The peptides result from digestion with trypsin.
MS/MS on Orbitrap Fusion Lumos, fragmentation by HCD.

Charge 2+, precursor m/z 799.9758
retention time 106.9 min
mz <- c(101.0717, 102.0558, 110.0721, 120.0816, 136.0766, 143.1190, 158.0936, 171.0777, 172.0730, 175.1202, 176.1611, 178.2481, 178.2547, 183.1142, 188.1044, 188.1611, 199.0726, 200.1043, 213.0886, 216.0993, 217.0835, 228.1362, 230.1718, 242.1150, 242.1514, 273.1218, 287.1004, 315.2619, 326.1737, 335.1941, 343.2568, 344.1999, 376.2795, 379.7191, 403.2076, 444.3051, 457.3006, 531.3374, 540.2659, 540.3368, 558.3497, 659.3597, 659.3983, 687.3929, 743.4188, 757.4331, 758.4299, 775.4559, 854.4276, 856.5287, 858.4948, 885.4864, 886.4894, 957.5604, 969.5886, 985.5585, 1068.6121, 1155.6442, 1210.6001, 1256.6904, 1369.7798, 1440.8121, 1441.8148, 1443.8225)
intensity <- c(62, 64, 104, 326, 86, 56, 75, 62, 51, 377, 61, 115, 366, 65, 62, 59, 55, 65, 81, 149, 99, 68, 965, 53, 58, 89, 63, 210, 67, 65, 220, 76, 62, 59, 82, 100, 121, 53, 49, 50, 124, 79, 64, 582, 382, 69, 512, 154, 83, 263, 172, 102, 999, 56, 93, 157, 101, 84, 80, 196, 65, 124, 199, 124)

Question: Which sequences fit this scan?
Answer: (tmt)-ITSPDLIQLVDR (very strong)

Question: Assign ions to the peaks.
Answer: intact tag 230.1718 | b5 743.4188 | y1 175.1202 | y7 856.5287 | b1 343.2568 | a1 315.2619 | y11 1256.6904 | y9 1068.6121 | b2 444.3051 | b7 969.5886 | y2-NH3 273.1218 | y10 1155.6442 | y1-NH3 158.0936 | PDL internal 326.1737 | immonium Q 101.0717 | b3 531.3374

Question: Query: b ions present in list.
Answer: b1, b2, b3, b5 and b7.